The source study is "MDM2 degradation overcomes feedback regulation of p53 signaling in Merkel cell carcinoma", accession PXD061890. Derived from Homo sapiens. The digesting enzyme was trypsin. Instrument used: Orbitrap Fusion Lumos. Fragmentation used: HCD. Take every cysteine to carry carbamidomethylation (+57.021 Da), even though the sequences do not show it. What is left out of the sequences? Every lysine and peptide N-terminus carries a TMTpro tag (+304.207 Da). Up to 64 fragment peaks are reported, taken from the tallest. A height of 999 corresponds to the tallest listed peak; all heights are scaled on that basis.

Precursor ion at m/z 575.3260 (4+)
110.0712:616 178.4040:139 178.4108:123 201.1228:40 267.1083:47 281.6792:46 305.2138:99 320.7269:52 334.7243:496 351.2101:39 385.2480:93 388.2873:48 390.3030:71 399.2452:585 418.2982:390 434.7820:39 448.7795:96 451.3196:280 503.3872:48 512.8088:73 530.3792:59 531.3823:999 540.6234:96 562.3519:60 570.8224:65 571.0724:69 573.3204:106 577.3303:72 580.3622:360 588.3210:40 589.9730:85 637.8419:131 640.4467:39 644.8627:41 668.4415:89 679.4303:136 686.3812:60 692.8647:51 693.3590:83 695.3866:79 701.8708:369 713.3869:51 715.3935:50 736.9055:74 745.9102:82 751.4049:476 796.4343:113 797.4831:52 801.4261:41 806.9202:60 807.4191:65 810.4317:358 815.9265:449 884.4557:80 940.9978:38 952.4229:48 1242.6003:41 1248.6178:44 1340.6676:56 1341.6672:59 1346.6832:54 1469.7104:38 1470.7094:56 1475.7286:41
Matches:
  LLHEVQELTTEVEK with a sodium ion in place of a proton (+21.982 Da); the site is not settled [probable]
Source protein: Dynactin subunit 2 (DCTN2, Q13561)
Position in protein: 106-119
Species: Homo sapiens
Measured neutral mass: 2297.275 Da
Peaks accounted for: imm(H) = 110.0712 | internal HE = 267.1083 | y2-H2O++ = 281.6792 | tag ion = 305.2138 | b3++ = 334.7243 | a1 = 390.3030 | b4++ = 399.2452 | b1 = 418.2982 | b5++ = 448.7795 | y1 = 451.3196 | a2 = 503.3872 | b6++ = 512.8088 | b2 = 531.3823 | y2-H2O = 562.3519 | precursor-H2O++++ = 570.8224 | precursor-NH3++++ = 571.0724 | y2 = 580.3622 | b7++ = 588.3210 | y12+++ = 589.9730 | y8++ = 637.8419 | a3 = 640.4467 | b8++ = 644.8627 | b3 = 668.4415 | y3 = 679.4303 | b9-H2O++ = 686.3812 | y9-H2O++ = 692.8647 | y9-NH3++ = 693.3590 | b9++ = 695.3866 | y9++ = 701.8708 | b10-H2O++ = 736.9055 | b10++ = 745.9102 | y10++ = 751.4049 | b4 = 797.4831 | b11-H2O++ = 801.4261 | y11-H2O++ = 806.9202 | y11-NH3++ = 807.4191 | b11++ = 810.4317 | y11++ = 815.9265 | y12++ = 884.4557 | y13++ = 940.9978